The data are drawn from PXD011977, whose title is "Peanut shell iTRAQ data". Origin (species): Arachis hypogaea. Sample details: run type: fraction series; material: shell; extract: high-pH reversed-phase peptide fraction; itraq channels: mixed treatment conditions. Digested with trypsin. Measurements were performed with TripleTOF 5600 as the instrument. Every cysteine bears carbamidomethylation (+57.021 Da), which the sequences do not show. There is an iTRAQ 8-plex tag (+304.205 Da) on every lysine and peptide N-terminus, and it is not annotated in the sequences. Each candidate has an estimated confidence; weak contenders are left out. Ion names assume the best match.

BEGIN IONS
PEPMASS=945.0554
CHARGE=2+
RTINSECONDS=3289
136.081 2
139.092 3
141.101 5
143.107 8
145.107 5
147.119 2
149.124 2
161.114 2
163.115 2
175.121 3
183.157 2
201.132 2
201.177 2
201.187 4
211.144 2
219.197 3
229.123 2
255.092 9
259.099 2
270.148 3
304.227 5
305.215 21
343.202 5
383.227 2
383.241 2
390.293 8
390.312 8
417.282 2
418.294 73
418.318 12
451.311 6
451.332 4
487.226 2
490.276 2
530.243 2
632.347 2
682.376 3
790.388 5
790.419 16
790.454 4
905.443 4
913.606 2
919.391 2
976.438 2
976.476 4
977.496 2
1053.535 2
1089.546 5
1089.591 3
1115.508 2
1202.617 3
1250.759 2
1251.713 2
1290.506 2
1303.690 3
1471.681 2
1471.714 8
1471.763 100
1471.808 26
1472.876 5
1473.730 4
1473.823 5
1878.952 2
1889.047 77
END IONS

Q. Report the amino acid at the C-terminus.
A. R = arginine.

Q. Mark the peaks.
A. 175.12 = y1 +R; 490.28 = y4 +ALM; 632.35 = y6 +AA; 790.42 = y8 +SA; 905.44 = y9 +D; 976.48 = y10 +A; 1089.59 = y11 +I; 1303.69 = y13 +TL; 1471.81 = y15 +PA; 418.29 = b1 +I; 913.61 = b6; 390.29 = a1; 383.23 = internal-PATL

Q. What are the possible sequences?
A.
* IPATLIADSAAAALMR, probability 99%

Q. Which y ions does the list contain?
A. y1, y4, y6, y8, y9, y10, y11, y13 and y15.